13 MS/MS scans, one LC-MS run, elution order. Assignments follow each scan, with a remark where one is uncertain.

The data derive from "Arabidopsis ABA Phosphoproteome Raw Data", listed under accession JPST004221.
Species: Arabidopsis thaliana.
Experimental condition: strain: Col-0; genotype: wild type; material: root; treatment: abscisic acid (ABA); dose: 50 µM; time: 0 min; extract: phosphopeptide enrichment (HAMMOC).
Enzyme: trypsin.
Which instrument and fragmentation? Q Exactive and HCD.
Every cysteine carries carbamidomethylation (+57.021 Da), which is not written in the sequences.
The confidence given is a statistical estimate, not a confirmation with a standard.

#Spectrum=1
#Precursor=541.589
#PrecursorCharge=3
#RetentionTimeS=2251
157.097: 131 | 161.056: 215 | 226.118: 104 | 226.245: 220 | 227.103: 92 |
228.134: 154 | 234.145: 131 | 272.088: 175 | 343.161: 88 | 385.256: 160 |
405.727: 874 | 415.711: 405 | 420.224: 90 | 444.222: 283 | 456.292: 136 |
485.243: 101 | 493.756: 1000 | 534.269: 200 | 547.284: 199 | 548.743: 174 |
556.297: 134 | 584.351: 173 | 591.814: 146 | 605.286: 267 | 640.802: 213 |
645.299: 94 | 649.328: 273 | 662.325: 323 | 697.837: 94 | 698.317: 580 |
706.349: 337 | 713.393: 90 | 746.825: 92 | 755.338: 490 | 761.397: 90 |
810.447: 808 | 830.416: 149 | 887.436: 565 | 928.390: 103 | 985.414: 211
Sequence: INDALERPS[Phospho]PSTSR
Confidence: very likely
Bonds covered: 6 of 13
Peak labels:
228.134 b2
343.161 b3
547.284 y5
548.743 y9++
556.297 y10-H3PO4++
591.814 y11-H3PO4++
605.286 y10++
640.802 y11++
649.328 y12-H3PO4++
698.317 y12++
706.349 y13-H3PO4++
746.825 y13-NH3++
755.338 y13++

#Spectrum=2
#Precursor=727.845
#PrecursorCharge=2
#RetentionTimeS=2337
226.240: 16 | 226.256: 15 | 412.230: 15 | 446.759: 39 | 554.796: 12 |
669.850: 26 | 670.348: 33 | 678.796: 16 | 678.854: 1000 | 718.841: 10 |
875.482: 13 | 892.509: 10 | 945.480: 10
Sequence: FTSEPNIRPAS[Phospho]R
Confidence: very likely
Bonds covered: 1 of 11
Peak labels:
412.230 y4-H3PO4
446.759 y8-H3PO4++
554.796 y10-H3PO4++
678.854 precursor-H3PO4++
718.841 precursor-H2O++
892.509 y8-H3PO4
945.480 b8

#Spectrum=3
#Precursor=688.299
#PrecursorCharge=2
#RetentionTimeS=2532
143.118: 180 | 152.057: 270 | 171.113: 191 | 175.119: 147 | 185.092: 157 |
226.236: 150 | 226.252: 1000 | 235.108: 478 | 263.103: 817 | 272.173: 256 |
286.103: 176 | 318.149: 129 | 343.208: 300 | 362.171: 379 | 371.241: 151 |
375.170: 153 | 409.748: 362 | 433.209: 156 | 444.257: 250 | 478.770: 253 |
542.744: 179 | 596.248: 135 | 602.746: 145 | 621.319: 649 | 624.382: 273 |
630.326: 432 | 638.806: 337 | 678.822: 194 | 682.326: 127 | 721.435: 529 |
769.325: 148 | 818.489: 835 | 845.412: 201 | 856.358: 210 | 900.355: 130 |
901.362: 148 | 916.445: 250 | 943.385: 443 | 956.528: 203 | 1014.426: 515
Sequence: DFVASSGSSS[Phospho]PVR
Confidence: likely
Lower-ranked matches: DFVASSGSS[Phospho]SPVR [long shot]; DFVASSGS[Phospho]SSPVR [long shot]
Peak labels, taking the likeliest candidate:
175.119 y1
235.108 a2
263.103 b2
362.171 b3
371.241 y3
433.209 b4
769.325 y7
845.412 y9-H3PO4
856.358 y8
916.445 y10-H3PO4
943.385 y9
1014.426 y10

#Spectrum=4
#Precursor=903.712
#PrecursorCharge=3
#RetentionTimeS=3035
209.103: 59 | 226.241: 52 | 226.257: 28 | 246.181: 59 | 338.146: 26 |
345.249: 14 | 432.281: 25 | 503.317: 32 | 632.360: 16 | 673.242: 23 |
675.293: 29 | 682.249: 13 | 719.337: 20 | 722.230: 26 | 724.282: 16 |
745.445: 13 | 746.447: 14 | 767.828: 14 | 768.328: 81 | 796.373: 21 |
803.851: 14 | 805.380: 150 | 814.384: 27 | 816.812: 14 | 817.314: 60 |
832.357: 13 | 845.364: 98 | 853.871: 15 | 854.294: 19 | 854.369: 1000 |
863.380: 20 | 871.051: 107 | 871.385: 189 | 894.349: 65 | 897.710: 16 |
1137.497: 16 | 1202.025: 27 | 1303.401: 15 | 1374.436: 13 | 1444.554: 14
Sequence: AHEGEDEGAGLS[Phospho]ELEEEDDDAKRK
Confidence: toss-up
Peak labels:
209.103 b2
338.146 b3
871.051 precursor-H3PO4+++
871.385 precursor-H3PO4+++ 13C
897.710 precursor-H2O+++
1137.497 y21-H3PO4++
1202.025 y22-H3PO4++

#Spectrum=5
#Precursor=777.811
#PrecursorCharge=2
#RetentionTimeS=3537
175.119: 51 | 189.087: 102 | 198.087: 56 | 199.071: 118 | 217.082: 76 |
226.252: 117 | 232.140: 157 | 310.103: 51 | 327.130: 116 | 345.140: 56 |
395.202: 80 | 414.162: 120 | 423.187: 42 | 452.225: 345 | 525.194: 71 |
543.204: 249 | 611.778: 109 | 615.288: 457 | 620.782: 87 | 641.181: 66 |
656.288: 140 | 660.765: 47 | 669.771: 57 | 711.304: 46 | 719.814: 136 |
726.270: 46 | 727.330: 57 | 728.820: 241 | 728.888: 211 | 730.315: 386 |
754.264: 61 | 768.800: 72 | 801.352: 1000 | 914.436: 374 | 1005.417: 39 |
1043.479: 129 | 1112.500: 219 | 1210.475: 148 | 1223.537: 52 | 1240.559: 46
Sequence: DTQS[Phospho]EIADYGYGR
Confidence: near certain
Bonds covered: 11 of 12
Peak labels:
175.119 y1
189.087 a2
199.071 b2-H2O
217.082 b2
232.140 y2
327.130 b3-H2O
345.140 b3
395.202 y3
414.162 b4-H3PO4
452.225 y4
543.204 b5-H3PO4
615.288 y5
620.782 y11-H3PO4++
641.181 b5
656.288 b6-H3PO4
660.765 y11-H2O++
669.771 y11++
726.270 a6
727.330 b7-H3PO4
728.820 precursor-H3PO4++
730.315 y6
754.264 b6
768.800 precursor-H2O++
801.352 y7
914.436 y8
1005.417 b9-H3PO4
1043.479 y9
1112.500 y10-H3PO4
1210.475 y10
1240.559 y11-H3PO4

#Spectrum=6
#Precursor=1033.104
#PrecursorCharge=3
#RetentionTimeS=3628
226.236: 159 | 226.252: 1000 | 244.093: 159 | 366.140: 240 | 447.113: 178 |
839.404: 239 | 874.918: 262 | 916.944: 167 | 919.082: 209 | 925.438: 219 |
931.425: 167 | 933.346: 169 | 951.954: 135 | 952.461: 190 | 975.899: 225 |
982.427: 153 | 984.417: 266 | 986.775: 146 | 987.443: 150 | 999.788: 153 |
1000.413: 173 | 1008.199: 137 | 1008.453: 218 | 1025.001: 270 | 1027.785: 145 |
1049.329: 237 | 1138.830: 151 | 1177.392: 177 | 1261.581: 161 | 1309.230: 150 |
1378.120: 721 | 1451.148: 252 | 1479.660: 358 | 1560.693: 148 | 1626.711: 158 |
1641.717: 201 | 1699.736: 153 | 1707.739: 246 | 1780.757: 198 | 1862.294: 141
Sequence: VSAGPGPEKPLEAEGEEATAQGSAEEESSSS[Phospho]
Confidence: long shot
Lower-ranked matches: VSAGPGPEKPLEAEGEEATAQGSAEEESS[Phospho]SS [long shot]; VSAGPGPEKPLEAEGEEATAQGSAEEES[Phospho]SSS [long shot]; VSAGPGPEKPLEAEGEEATAQGSAEEESSS[Phospho]S [long shot]
Peak labels, taking the likeliest candidate:
447.113 y4
839.404 b17++
874.918 b18++
916.944 b19-NH3++
925.438 b19++
951.954 b20-H2O++
952.461 b20-NH3++
1025.001 b21++
1049.329 y10
1177.392 y11
1261.581 b26++

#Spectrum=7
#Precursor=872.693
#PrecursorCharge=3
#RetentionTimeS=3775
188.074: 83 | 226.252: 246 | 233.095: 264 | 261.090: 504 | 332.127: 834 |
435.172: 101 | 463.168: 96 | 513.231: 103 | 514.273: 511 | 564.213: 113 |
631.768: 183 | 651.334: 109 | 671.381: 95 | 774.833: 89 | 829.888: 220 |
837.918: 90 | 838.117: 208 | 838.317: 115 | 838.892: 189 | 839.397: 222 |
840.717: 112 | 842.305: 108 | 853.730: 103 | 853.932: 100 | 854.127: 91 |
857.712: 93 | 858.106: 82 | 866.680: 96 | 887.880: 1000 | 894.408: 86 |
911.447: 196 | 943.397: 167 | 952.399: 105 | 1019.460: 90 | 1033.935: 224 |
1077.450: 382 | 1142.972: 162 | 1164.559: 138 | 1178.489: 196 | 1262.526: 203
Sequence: MEAMSYEPETNAPSS[Phospho]PYHPAGNR
Confidence: very likely
Lower-ranked matches: MEAMSYEPETNAPS[Phospho]SPYHPAGNR [long shot]
Bonds covered: 11 of 22
Peak labels, taking the likeliest candidate:
233.095 a2
261.090 b2
332.127 b3
435.172 a4
463.168 b4
513.231 int PETNA
514.273 y5
631.768 y11++
651.334 y6
774.833 y14++
838.892 y16-H3PO4++
839.397 y16-H3PO4++ 13C
842.305 b7
866.680 precursor-H2O+++
887.880 y16++
911.447 y8
943.397 y17-H2O++
952.399 y17++
1033.935 y18++
1077.450 y19++
1142.972 y20++
1164.559 y11-H3PO4
1178.489 y21++
1262.526 y11

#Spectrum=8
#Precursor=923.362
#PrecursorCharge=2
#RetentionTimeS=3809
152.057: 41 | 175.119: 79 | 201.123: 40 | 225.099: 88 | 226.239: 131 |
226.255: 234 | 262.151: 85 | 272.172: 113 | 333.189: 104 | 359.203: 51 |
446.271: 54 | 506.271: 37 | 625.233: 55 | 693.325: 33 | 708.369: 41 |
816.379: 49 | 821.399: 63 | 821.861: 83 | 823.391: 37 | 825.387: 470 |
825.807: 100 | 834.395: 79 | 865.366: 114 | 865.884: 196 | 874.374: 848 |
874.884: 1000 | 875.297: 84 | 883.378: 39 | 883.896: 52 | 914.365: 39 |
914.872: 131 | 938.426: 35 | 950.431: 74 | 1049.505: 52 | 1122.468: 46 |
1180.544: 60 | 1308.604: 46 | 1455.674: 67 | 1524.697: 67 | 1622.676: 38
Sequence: S[Phospho]RSVDESFANS[Phospho]FSPR
Confidence: long shot
Lower-ranked matches: S[Phospho]RSVDES[Phospho]FANSFSPR [long shot]; SRS[Phospho]VDESFANS[Phospho]FSPR [long shot]; SRS[Phospho]VDES[Phospho]FANSFSPR [long shot]
Peak labels, taking the likeliest candidate:
175.119 y1
272.172 y2
359.203 y3
506.271 y4
625.233 b5
874.374 precursor-H3PO4++
874.884 precursor-H3PO4++ 13C
914.365 precursor-H2O++

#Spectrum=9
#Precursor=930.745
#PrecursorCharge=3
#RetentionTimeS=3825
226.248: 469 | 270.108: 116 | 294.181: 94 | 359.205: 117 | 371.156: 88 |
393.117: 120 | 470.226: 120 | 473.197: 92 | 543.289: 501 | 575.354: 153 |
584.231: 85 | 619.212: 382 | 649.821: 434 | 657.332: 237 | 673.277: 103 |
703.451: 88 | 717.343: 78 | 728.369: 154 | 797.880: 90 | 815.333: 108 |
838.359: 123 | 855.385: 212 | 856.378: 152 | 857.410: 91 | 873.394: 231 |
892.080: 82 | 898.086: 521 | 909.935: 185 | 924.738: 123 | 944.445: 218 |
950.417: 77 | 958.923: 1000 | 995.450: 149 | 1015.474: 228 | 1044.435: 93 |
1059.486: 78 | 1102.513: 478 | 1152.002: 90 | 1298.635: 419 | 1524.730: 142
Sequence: GTETVSKPVMDNGSGDS[Phospho]DDDKPLAFK
Confidence: toss-up
Lower-ranked matches: GTETVSKPVMDNGS[Phospho]GDSDDDKPLAFK [long shot]
Peak labels, taking the likeliest candidate:
270.108 b3-H2O
294.181 y2
371.156 b4-H2O
470.226 b5-H2O
575.354 y5
703.451 y6
898.086 precursor-H3PO4+++
924.738 precursor-H2O+++
995.450 y19-H3PO4++
1044.435 y19++
1059.486 y20-H3PO4++
1152.002 y21++
Probable second peptide in the scan: EASANEASLPQS[Phospho]PEPVSASEANPSPSR (3+, m/z 930.41): y3 359.205, b5 473.197, y5 543.289, y6 657.332, b7 673.277, y7 728.369, y8 857.410, b9 873.394, y9 944.445, y11 1102.513, y13 1298.635, y15 1524.730

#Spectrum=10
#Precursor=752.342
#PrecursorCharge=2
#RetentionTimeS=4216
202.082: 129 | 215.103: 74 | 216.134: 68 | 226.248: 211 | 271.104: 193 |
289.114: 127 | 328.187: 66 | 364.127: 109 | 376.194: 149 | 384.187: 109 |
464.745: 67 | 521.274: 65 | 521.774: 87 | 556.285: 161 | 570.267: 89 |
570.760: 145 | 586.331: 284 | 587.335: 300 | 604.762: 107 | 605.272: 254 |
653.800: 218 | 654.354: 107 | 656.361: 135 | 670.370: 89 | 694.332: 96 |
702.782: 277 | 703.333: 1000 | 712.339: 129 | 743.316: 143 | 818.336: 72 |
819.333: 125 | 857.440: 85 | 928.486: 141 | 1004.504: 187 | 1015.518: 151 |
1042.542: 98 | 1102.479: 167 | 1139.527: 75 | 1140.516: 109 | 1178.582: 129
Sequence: SNSIFNSPS[Phospho]ITEK
Confidence: toss-up
Lower-ranked matches: SNSIFNS[Phospho]PSITEK [long shot]; SNSIFNSPSIT[Phospho]EK [long shot]
Peak labels, taking the likeliest candidate:
202.082 b2
271.104 b3-H2O
289.114 b3
384.187 b4-H2O
656.361 y6-H3PO4
857.440 y8-H3PO4
1004.504 y9-H3PO4
1102.479 y9

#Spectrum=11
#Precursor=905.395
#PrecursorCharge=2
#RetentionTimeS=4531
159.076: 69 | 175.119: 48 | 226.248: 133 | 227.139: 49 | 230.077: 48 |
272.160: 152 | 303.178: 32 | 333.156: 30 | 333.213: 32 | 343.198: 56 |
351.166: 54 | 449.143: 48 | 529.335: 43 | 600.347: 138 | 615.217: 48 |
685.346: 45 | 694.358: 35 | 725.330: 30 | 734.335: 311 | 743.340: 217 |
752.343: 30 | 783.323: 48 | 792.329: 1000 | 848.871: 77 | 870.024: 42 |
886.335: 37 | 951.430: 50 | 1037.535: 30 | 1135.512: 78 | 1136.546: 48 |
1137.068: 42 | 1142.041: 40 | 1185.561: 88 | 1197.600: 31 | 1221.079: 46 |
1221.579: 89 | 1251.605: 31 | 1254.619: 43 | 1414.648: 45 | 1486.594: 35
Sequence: [Acetyl]-ALPPSS[Phospho]PSPSS[Phospho]PSLQR
Confidence: likely
Lower-ranked matches: [Acetyl]-ALPPS[Phospho]SPSPSS[Phospho]PSLQR [long shot]; [Acetyl]-ALPPSS[Phospho]PSPS[Phospho]SPSLQR [long shot]
Peak labels, taking the likeliest candidate:
175.119 y1
227.139 b2
303.178 y2
449.143 int PPSS[Phospho]
600.347 y5
743.340 y14-H3PO4++
783.323 y14-H2O++
792.329 y14++
848.871 y15++
951.430 y8
1037.535 y10-H3PO4
1135.512 y10
1486.594 y13

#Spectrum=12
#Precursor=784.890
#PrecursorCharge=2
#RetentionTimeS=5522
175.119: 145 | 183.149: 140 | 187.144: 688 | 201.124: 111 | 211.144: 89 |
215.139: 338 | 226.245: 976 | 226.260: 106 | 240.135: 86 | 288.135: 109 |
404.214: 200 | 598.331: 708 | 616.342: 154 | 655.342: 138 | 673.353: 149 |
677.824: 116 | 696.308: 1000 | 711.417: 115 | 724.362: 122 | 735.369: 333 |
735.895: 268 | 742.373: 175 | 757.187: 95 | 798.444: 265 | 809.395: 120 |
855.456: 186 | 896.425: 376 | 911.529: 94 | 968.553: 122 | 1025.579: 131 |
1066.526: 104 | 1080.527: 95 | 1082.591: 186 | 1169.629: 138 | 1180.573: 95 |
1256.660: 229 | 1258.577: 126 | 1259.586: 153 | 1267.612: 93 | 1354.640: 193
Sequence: TLSSGGGLSIPSLGS[Phospho]R
Confidence: likely
Lower-ranked matches: TLSSGGGLSIPS[Phospho]LGSR [long shot]
Peak labels, taking the likeliest candidate:
175.119 y1
183.149 int IP-CO
187.144 a2
201.124 int LS
211.144 int IP
215.139 b2
598.331 y6-H3PO4
655.342 b8-H2O
673.353 b8
677.824 y14++
696.308 y6
711.417 y7-H3PO4
735.895 precursor-H3PO4++
742.373 b9-H2O
798.444 y8-H3PO4
809.395 y7
855.456 b10-H2O
896.425 y8
911.529 y9-H3PO4
968.553 y10-H3PO4
1025.579 y11-H3PO4
1066.526 y10
1082.591 y12-H3PO4
1169.629 y13-H3PO4
1180.573 y12
1256.660 y14-H3PO4
1267.612 y13
1354.640 y14

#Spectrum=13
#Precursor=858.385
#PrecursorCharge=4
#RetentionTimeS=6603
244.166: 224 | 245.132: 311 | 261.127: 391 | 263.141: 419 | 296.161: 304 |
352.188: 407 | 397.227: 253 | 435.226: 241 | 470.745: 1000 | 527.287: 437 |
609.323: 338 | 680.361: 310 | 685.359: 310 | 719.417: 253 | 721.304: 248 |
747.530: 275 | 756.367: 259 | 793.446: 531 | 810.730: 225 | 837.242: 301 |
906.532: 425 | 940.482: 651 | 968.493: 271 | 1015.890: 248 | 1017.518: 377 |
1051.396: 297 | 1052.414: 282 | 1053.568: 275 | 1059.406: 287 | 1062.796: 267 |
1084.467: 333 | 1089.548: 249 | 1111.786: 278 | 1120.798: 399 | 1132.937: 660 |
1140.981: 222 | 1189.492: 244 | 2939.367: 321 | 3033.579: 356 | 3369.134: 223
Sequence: LM[Oxidation]PEPTAIALLYAQQQQM[Oxidation]TTHDNMGS[Phospho]GSER
Confidence: long shot
Lower-ranked matches: LM[Oxidation]PEPTAIALLYAQQQQM[Oxidation]TTHDNMGSGS[Phospho]ER [long shot]; LM[Oxidation]PEPTAIALLYAQQQQMT[Phospho]THDNM[Oxidation]GSGSER [long shot]
Peak labels, taking the likeliest candidate:
261.127 b2
609.323 int PEPTAI
756.367 b7
940.482 b9
1015.890 y17++
1051.396 y18++
1053.568 b10
1132.937 y19++
1189.492 y20++